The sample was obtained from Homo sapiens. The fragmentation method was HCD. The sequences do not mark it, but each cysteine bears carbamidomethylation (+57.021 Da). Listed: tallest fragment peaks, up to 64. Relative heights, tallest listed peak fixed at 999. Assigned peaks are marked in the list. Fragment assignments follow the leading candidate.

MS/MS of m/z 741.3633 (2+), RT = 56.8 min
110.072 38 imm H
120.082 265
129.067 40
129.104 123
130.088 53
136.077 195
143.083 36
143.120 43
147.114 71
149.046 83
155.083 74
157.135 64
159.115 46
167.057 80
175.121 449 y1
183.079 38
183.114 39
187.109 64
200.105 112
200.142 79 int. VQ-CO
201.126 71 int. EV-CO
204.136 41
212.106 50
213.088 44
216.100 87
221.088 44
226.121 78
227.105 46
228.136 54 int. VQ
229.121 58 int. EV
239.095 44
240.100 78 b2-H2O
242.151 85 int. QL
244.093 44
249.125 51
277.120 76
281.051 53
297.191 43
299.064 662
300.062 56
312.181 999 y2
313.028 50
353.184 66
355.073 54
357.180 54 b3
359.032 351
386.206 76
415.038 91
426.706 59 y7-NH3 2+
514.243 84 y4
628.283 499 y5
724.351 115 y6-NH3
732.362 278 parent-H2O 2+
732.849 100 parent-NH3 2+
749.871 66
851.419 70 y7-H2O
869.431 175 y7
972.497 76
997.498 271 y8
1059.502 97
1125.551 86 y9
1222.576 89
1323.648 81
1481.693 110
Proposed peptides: {"QEVQQQLNSDHR": "99%"}
Mods: none | Elemental formula: C59H96N22O23 | Monoisotopic mass: 1480.7019 Da | Precursor mass error: +6.9 ppm | Protein match: Tektin-2 (TEKT2, Q9UIF3) | Taxon: Homo sapiens | Stretches of unproven order: Q1-V3, Q6-L7, S9-D10